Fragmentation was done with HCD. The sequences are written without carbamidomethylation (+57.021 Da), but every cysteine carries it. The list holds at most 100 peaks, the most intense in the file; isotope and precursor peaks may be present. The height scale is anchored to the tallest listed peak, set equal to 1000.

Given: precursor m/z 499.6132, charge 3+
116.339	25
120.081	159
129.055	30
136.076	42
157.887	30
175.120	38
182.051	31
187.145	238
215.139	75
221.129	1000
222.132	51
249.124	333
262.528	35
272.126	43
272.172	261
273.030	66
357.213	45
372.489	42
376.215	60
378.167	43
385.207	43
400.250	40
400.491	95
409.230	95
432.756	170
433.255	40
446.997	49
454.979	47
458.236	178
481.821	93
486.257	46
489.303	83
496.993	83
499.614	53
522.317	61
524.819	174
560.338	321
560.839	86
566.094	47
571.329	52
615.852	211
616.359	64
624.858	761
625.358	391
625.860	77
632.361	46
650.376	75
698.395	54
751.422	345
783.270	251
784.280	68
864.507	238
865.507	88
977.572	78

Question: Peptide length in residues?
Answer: It has 13 residues.

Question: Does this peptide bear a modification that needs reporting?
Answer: No, there is none to report.

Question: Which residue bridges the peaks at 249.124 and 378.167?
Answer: A difference of 129.043 is observed; it matches glutamate (E), residue mass 129.043.

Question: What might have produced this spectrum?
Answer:
- TFEAAILTQLHPR [99%]

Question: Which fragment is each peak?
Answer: [(221.129, "a2+"), (624.858, "y11++"), (625.358, "y11++ 13C"), (751.422, "y6+"), (249.124, "b2+"), (560.338, "y10++"), (272.172, "y2+"), (187.145, "internal LT-CO"), (864.507, "y7+"), (615.852, "y11-H2O++"), (524.819, "y9++"), (432.756, "y7++"), (120.081, "Imm-F"), (409.230, "y3+"), (865.507, "y7+ 13C"), (560.839, "y10++ 13C"), (489.303, "y8++"), (625.860, "y11++ 13C2"), (650.376, "y5+"), (215.139, "internal LT"), (616.359, "y11-H2O++ 13C"), (522.317, "y4+"), (376.215, "y6++"), (698.395, "y12++"), (499.614, "precursor+++"), (222.132, "a2+ 13C"), (272.126, "internal EAA"), (378.167, "b3+"), (385.207, "internal EAAI"), (433.255, "y7++ 13C"), (175.120, "y1+")]